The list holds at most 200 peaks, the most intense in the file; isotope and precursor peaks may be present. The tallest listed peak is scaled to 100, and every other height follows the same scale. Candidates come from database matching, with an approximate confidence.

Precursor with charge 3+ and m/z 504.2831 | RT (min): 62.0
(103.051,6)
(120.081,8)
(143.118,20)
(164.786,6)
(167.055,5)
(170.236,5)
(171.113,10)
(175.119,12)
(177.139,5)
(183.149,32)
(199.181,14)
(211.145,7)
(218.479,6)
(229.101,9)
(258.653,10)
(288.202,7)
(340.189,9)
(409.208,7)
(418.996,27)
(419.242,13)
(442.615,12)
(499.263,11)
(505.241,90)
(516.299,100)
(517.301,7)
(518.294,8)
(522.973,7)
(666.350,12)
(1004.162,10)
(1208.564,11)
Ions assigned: 175.119 = y1, 288.202 = y2, 419.242 = y3, 516.299 = y4, 258.653 = y4^2, 499.263 = y4-NH3, 199.181 = a2, 183.149 = int(IP-CO), 211.145 = int(IP), 229.101 = int(PM), 340.189 = int(PIE), 517.301 = y4 M+1
Top hit: LIPIESADGVPMLR
Chance of being right: 90%
Mods: none
Calculated monoisotopic mass: 1509.8225 Da
Mass error: +3.3 ppm
Matched intensity: 47%
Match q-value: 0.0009
Source protein: Uncharacterized protein (HMPREF9195_00637, A0AA87NS27)
Order not shown by the fragments: L1-V10

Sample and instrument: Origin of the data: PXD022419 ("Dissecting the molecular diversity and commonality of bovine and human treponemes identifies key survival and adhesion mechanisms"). Experimental condition: material: cell pellet. The enzyme used for digestion was trypsin. The instrument used was Q Exactive.